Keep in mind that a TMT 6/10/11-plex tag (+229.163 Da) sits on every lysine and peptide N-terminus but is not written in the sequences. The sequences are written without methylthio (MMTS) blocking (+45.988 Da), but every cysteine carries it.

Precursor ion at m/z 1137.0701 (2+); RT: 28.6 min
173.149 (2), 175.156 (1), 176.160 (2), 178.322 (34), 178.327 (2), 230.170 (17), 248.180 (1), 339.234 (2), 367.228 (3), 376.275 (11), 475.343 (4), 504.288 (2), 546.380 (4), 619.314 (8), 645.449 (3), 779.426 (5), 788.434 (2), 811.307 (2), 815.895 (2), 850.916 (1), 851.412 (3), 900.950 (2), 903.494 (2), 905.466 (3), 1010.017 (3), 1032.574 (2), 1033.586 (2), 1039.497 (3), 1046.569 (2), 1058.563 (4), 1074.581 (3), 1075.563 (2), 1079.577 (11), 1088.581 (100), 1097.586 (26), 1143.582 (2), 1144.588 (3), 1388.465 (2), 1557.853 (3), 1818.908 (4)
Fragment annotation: 230.170 (cleaved tag), 339.234 (a1), 367.228 (b1), 376.275 (y1), 475.343 (y2), 504.288 (b2), 546.380 (y3), 619.314 (b3), 645.449 (y4), 850.916 (b13-H3PO4++), 1032.574 (y7), 1033.586 (y7 iso1), 1143.582 (b8-H3PO4), 1144.588 (b8-H3PO4 iso1)
Best candidate: HHDLGRES[+79.9663]EEEVAVK, probability 0.99
Mods: phosphorylation on S8 | Theoretical neutral mass: 2272.1255 Da | Precursor error: +0.1 ppm | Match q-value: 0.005 | Taxon: Mus musculus

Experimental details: Source organism: Mus musculus. Sample details: strain: C57BL/6J; material: quadriceps muscle; extract: TiO2 phosphopeptide enrichment (acetyl-lysine flow-through); sex: female; mixed groups: young, aged, aged + Corylin, pooled reference. Digestion: trypsin. The instrument in this experiment was Orbitrap Fusion Lumos.